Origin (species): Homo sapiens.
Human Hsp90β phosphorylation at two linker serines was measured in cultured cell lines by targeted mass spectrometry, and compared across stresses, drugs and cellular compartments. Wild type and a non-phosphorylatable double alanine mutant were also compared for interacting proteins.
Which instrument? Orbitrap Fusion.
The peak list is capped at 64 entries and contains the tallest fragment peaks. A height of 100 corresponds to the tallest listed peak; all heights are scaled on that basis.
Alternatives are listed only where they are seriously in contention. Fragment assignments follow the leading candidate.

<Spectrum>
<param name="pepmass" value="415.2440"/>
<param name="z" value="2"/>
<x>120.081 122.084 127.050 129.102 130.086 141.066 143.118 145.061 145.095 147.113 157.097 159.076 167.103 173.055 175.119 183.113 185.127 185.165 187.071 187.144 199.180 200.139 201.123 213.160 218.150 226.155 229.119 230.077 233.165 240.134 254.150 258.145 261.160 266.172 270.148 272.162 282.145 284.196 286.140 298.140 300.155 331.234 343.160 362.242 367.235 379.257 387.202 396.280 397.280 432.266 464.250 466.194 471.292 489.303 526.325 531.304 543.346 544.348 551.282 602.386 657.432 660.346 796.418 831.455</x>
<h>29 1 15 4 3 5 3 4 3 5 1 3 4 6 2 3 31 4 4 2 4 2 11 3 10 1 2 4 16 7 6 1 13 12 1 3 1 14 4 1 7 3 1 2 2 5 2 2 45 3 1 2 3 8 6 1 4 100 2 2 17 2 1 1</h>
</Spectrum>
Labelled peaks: 185.13 (y1 +R[Label:13C(6)15N(4)]), 284.20 (y2 +V), 397.28 (y3 +L), 544.35 (y4 +F), 657.43 (y5 +I), 173.06 (b2 +GD), 286.14 (b3 +I), 145.06 (a2), 258.15 (a3), 185.17 (internal LV-CO), 201.12 (internal DI-CO), 213.16 (internal LV), 229.12 (internal DI), 233.17 (internal IF-CO), 261.16 (internal IF), 120.08 (immonium F)
Best hit: GDIFLVR[Label:13C(6)15N(4)]
Assignment confidence: 99%
Modifications: a heavy SILAC label on R7 | Chemical formula: C32[13C]6H62N6[15N]4O10 | Calculated monoisotopic mass: 828.4733 Da | Precursor error: +0.2 ppm | From protein: Transitional endoplasmic reticulum ATPase (VCP, P55072) | Residues: 149-155 | Measured neutral mass: 828.473 Da